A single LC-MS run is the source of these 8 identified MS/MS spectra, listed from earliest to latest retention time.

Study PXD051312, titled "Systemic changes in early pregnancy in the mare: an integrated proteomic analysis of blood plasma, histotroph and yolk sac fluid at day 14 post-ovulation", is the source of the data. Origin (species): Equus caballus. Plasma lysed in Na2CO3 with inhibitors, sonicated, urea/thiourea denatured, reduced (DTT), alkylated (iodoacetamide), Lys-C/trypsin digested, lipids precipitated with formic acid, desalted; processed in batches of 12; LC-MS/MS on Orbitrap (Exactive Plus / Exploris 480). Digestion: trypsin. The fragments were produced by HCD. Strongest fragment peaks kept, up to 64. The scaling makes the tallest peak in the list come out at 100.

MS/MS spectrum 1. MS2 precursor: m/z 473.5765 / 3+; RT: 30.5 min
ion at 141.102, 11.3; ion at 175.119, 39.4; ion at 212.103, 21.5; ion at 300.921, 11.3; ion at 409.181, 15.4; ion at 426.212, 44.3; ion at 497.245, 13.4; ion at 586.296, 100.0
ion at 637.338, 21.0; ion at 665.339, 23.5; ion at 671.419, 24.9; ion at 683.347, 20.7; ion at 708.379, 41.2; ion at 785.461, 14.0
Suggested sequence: RGPDAPAAPPGGAER, probability 0.90
Precursor error: +1.0 ppm; Taxon: Equus caballus; Order not shown by the fragments: R1-D4, P6-A7, P10-E14
Peak assignments:
175.119 y1
212.103 internal PGG
409.181 b4-NH3
426.212 b4
497.245 b5
586.296 y6
665.339 b7
683.347 y7

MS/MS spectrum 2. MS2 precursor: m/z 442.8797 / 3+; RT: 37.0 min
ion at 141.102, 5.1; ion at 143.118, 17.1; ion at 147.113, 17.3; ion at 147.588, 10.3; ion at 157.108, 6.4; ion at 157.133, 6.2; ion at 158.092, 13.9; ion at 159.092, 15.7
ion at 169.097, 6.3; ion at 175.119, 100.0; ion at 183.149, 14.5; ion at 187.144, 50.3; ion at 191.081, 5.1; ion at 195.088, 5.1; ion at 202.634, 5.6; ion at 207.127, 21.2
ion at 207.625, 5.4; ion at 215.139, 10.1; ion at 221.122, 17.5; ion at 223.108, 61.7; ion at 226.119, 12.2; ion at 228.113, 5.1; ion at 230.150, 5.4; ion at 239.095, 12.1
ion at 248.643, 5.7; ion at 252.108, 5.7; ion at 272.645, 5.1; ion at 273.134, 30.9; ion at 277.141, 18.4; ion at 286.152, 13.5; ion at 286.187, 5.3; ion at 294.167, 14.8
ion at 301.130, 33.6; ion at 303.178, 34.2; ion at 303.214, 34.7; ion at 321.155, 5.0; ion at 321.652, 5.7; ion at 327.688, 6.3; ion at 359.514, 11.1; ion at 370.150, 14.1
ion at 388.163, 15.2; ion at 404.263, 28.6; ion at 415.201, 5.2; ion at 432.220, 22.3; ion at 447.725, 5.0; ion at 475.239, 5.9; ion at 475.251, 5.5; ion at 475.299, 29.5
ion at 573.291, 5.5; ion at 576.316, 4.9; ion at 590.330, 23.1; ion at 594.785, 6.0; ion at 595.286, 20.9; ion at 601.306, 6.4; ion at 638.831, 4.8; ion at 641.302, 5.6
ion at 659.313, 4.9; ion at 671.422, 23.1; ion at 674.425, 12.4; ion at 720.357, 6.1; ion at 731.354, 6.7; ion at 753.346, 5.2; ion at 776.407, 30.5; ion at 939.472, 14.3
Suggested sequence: SYHYWDATKR, probability 0.99
Precursor error: +1.5 ppm; Order not shown by the fragments: S1-Y2
Peak assignments:
157.108 y1-H2O
158.092 y1-NH3
159.092 imm(W)
175.119 y1
202.634 y3++
223.108 a2
230.150 internal TK
273.134 internal YH-CO
286.187 y2-NH3
301.130 internal YH
303.214 y2
359.514 y8+++
370.150 b3-H2O
388.163 b3
404.263 y3
475.299 y4
590.330 y5
776.407 y6
939.472 y7

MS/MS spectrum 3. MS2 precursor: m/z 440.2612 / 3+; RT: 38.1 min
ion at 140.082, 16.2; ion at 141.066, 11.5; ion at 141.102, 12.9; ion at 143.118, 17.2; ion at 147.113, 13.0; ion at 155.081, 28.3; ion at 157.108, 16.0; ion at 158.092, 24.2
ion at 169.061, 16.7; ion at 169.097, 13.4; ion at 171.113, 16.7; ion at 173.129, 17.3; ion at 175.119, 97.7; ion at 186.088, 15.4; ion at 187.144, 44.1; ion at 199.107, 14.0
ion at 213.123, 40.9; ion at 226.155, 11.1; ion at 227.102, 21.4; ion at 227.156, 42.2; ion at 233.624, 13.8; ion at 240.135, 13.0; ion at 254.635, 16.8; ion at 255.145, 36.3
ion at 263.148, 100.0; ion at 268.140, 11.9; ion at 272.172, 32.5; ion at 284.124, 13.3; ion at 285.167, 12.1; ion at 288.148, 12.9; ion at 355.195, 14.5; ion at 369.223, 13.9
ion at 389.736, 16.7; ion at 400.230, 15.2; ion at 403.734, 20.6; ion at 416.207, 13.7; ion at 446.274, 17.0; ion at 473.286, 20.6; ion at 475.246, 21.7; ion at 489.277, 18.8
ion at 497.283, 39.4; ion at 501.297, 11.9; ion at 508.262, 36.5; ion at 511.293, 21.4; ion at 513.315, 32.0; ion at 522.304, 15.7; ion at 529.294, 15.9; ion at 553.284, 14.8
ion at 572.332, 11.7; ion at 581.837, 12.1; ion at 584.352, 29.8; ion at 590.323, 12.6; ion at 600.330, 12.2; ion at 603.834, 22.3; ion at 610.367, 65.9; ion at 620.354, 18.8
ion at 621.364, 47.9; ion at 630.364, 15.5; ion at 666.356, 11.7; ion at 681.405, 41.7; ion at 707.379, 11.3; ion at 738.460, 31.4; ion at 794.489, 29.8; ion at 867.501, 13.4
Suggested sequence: RPRDLPAIQPR, probability 0.99
Precursor error: -0.9 ppm; Taxon: Equus caballus; Order not shown by the fragments: P2-D4
Peak assignments:
157.108 y1-H2O
158.092 y1-NH3
175.119 y1
254.635 b4-NH3++
255.145 y2-NH3
263.148 b4++
272.172 y2
400.230 y3
403.734 b7++
508.262 b4-NH3
513.315 y4
581.837 y10++
584.352 y5
681.405 y6
794.489 y7

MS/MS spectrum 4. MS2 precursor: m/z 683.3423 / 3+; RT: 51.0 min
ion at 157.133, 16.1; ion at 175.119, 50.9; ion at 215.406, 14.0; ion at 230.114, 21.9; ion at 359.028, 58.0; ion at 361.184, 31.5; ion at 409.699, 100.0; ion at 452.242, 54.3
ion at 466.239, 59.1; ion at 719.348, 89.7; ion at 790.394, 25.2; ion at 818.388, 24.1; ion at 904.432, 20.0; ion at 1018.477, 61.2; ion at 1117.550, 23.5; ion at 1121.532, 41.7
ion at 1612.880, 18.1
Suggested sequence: GATLSHHNIVNNANMIGER, probability 0.99
Precursor error: +1.6 ppm; Taxon: Equus caballus; Order not shown by the fragments: G1-T3, L4-N8, N14-I16, G17-E18
Peak assignments:
175.119 y1
230.114 b3
361.184 y3
409.699 b8++
466.239 b9++
719.348 y6
790.394 y7
818.388 b8
904.432 y8
1018.477 y9
1117.550 y10

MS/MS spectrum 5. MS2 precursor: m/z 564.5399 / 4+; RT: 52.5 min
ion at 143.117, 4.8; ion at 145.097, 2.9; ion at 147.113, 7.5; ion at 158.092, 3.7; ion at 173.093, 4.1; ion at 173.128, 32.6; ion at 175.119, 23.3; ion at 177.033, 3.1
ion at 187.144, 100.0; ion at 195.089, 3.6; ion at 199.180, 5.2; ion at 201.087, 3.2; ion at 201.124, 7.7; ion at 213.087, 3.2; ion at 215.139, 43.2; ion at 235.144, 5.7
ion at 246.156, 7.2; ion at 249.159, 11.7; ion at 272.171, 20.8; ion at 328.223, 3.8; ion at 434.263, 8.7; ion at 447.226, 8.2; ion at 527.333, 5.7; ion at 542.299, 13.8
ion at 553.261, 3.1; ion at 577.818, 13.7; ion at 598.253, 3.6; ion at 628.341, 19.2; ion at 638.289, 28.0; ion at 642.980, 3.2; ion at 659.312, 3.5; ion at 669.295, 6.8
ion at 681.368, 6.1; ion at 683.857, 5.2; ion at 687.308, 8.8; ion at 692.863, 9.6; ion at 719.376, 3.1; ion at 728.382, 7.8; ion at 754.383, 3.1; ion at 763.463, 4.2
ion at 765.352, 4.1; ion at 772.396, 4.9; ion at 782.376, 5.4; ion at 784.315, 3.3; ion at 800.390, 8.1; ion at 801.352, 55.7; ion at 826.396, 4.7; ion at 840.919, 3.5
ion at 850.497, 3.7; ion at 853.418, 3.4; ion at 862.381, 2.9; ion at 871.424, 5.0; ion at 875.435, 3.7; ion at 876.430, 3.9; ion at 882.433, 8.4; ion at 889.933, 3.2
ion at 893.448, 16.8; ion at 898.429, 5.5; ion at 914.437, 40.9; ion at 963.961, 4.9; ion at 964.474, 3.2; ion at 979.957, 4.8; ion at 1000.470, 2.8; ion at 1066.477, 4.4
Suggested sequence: ENSREALAETASESPRPALAR, probability 0.99
Precursor error: +0.1 ppm; Taxon: Equus caballus; Order not shown by the fragments: E1-A6, S12-E13, S14-R16, P17-L19
Peak assignments:
158.092 y1-NH3
175.119 y1
246.156 y2
434.263 y8++
527.333 y5
542.299 y10++
577.818 y11++
598.253 b5-H2O
628.341 y12++
659.312 a6
669.295 b6-H2O
683.857 y13-H2O++
687.308 b6
692.863 y13++
719.376 y14-H2O++
728.382 y14++
763.463 y7-NH3
772.396 a7
782.376 b7-H2O
800.390 b7
850.497 y8-NH3
853.418 b8-H2O
871.424 b8
1000.470 b9

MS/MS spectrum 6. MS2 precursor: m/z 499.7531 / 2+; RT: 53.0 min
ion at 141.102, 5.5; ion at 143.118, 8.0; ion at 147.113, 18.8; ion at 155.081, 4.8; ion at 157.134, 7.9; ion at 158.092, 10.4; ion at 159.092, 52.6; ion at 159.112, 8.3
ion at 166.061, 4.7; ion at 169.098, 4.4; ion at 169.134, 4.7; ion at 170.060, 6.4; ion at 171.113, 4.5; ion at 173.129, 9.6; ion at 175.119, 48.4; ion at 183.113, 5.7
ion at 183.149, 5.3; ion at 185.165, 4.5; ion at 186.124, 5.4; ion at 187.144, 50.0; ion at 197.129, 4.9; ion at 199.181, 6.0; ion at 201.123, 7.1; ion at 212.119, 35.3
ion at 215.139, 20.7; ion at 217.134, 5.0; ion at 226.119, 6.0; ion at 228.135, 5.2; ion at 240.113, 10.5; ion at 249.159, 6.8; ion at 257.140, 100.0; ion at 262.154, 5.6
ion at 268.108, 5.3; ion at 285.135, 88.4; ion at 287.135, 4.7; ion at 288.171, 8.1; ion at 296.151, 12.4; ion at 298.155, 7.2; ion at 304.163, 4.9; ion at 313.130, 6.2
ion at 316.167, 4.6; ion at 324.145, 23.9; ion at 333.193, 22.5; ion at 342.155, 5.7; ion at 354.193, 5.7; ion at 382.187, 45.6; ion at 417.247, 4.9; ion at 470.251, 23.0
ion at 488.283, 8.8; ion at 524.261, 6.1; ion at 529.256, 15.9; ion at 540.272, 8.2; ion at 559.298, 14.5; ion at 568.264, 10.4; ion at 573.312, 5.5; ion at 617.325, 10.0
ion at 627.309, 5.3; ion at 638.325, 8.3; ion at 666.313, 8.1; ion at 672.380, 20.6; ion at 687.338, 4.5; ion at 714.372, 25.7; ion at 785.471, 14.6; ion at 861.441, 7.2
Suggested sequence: HFPFHWK, probability 0.99
Precursor error: -0.6 ppm; Taxon: Equus caballus; Order not shown by the fragments: none
Peak assignments:
147.113 y1
159.092 imm(W)
257.140 a2
285.135 b2
296.151 internal HW-CO
316.167 y2-NH3
324.145 internal HW
333.193 y2
354.193 a3
382.187 b3
470.251 y3
529.256 b4
568.264 internal PFHW
617.325 y4
638.325 a5
666.313 b5
714.372 y5
861.441 y6

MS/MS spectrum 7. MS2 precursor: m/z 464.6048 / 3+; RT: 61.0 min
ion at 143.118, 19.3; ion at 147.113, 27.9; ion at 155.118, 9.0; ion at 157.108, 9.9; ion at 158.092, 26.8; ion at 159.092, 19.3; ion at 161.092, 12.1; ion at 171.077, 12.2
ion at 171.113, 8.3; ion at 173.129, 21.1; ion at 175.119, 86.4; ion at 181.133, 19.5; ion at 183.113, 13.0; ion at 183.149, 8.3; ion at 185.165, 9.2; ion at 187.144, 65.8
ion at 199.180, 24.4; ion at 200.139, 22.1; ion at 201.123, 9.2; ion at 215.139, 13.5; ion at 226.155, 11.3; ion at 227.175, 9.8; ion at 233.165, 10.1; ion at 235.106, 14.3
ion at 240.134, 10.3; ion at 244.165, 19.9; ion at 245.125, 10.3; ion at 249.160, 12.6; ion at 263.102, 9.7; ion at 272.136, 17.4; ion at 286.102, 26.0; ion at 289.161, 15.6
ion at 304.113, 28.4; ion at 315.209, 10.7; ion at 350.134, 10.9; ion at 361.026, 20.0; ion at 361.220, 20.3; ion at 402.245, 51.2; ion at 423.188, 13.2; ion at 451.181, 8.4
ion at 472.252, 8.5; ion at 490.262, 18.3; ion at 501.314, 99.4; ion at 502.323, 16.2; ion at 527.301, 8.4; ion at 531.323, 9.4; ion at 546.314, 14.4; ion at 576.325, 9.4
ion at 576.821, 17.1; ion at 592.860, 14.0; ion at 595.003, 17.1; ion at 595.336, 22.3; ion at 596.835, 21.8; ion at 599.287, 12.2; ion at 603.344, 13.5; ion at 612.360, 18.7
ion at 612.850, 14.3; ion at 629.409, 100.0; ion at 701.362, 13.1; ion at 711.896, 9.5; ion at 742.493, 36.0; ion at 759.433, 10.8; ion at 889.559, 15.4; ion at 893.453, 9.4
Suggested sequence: AKTSDFLKVLNR, probability 0.99
Precursor error: -0.5 ppm; Order not shown by the fragments: A1-K2, S4-D5
Peak assignments:
157.108 y1-H2O
158.092 y1-NH3
175.119 y1
183.113 b2-NH3
200.139 b2
235.106 internal DF-CO
263.102 internal DF
272.136 y2-NH3
286.102 internal TSD-H2O
289.161 y2
304.113 internal TSD
315.209 y5++
350.134 internal SDF
402.245 y3
451.181 internal TSDF
501.314 y4
546.314 y9++
596.835 y10++
629.409 y5
742.493 y6
889.559 y7

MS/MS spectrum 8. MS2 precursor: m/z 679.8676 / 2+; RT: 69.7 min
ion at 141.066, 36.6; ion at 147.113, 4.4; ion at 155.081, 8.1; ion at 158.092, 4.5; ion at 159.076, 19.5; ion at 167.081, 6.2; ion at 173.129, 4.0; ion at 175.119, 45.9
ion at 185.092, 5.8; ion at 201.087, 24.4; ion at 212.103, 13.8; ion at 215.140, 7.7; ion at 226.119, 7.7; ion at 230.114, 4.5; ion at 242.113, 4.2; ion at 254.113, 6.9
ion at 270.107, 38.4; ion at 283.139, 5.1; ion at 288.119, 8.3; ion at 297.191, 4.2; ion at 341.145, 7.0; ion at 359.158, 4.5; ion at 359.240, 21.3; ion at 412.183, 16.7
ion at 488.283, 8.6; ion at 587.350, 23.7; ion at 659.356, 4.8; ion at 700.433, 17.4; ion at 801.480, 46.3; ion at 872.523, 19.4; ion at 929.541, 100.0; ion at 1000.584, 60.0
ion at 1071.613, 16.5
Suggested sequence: GTEAAGATIVEAIR, probability 0.99
Precursor error: +0.4 ppm; Taxon: Equus caballus; Order not shown by the fragments: G1-T2, A12-I13
Peak assignments:
141.066 b2-H2O
158.092 y1-NH3
159.076 b2
175.119 y1
201.087 internal EA
212.103 internal GAT-H2O
215.140 internal TI
230.114 internal GAT
270.107 b3-H2O
288.119 b3
341.145 b4-H2O
359.158 b4
359.240 y3
412.183 b5-H2O
488.283 y4
587.350 y5
700.433 y6
801.480 y7
872.523 y8
929.541 y9
1000.584 y10
1071.613 y11